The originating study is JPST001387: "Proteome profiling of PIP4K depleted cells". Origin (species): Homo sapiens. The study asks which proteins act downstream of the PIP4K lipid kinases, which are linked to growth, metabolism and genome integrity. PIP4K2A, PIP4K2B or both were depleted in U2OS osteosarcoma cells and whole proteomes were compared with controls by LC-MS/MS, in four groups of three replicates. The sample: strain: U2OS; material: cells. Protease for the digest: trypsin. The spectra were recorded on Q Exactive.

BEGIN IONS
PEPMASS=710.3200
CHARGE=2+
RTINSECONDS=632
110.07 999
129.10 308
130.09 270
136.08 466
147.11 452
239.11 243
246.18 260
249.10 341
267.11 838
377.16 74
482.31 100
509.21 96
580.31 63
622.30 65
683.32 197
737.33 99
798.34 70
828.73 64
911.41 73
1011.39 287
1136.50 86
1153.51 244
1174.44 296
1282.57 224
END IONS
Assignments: {"110.07": "immonium H", "129.10": "y1-H2O", "130.09": "y1-NH3", "136.08": "immonium Y", "147.11": "y1", "239.11": "a2", "246.18": "y2", "249.10": "b2-H2O", "267.11": "b2", "377.16": "b3-H2O", "509.21": "b4", "580.31": "y6", "622.30": "b5", "683.32": "y7", "737.33": "b6", "798.34": "y8", "911.41": "y9", "1011.39": "b10", "1136.50": "y11-NH3", "1153.51": "y11", "1174.44": "b11", "1282.57": "y12"}
What it could be:
1. HEQNIDCGGGYVK - 0.99
Monoisotopic mass: 1418.6249 Da | Mass error: +0.4 ppm | Explained intensity: 97% | Backbone bonds with an ion: 9 of 12 | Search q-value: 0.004 | Protein match: Calreticulin (CALR, P27797) | Protein's organism: Homo sapiens | Order not fixed by the main ion series: Q3-N4